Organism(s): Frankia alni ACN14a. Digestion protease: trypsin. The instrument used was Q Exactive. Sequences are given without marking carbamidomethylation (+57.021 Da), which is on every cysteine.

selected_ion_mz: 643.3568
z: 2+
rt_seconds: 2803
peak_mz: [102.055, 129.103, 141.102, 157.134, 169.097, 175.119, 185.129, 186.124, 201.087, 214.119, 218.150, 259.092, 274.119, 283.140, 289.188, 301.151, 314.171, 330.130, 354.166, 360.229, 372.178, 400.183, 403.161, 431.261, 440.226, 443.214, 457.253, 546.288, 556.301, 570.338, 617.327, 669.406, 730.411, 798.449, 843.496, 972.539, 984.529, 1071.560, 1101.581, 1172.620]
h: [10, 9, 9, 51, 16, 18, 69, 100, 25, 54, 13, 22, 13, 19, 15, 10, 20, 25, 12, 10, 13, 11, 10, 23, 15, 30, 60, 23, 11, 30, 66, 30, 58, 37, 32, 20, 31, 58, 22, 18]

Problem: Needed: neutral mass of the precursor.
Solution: In daltons, 1284.699, from (m/z − 1.00728) × 2.

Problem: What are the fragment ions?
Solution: [(185.129, "b2"), (617.327, "y7"), (730.411, "y8"), (214.119, "internal-AAA"), (157.134, "a2"), (843.496, "y9"), (443.214, "b4"), (330.130, "internal-AEE"), (201.087, "internal-AE"), (546.288, "y6"), (431.261, "y5"), (259.092, "internal-EE"), (1101.581, "y11"), (314.171, "b3"), (972.539, "y10"), (1172.620, "y12"), (289.188, "y3"), (218.150, "y2"), (372.178, "internal-EEL"), (354.166, "internal-EEL-H2O"), (556.301, "b5"), (360.229, "y4"), (102.055, "Imm-E"), (129.103, "y1-H2O")]

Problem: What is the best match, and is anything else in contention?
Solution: IAEELLADAAAAK
Est. probability: 0.99

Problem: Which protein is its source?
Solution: Fructose-bisphosphate aldolase (fbaA, Q0RBA8), residues 143 to 155.